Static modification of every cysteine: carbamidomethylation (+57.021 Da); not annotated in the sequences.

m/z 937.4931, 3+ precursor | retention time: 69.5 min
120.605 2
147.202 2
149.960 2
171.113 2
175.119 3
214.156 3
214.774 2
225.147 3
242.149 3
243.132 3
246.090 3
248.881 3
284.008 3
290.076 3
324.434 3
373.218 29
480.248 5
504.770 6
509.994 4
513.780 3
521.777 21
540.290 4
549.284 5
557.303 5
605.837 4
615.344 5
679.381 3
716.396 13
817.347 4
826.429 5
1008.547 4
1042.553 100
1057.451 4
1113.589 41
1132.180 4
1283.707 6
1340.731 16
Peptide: QISPASIELSALEMGGLAPTQTLEPTR
P(correct): 90%
Mass error: +1.5 ppm | Backbone bonds with an ion: 10 of 26 | Source protein: Glutamate receptor ionotropic, delta-1 (GRID1, Q9ULK0) | Observed mass: 2809.457 Da
Interpreted peaks:
120.605 2 unknown
147.202 2 unknown
149.960 2 unknown
171.113 2 GL internal
175.119 3 y1
214.156 3 a2
214.774 2 unknown
225.147 3 unknown
242.149 3 b2
243.132 3 IE internal
246.090 3 MGG internal
248.881 3 unknown
284.008 3 unknown
290.076 3 unknown
324.434 3 unknown
373.218 29 y3
480.248 5 b5-NH3
504.770 6 unknown
509.994 4 unknown
513.780 3 unknown
521.777 21 y9^2
540.290 4 unknown
549.284 5 unknown
557.303 5 y10^2
605.837 4 unknown
615.344 5 y5
679.381 3 b7-H2O
716.396 13 y6
817.347 4 unknown
826.429 5 b8
1008.547 4 b10-H2O
1042.553 100 y9
1057.451 4 unknown
1113.589 41 y10
1132.180 4 unknown
1283.707 6 y12
1340.731 16 y13

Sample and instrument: Origin (species): Homo sapiens. Cleavage enzyme: trypsin. Frag. method: HCD.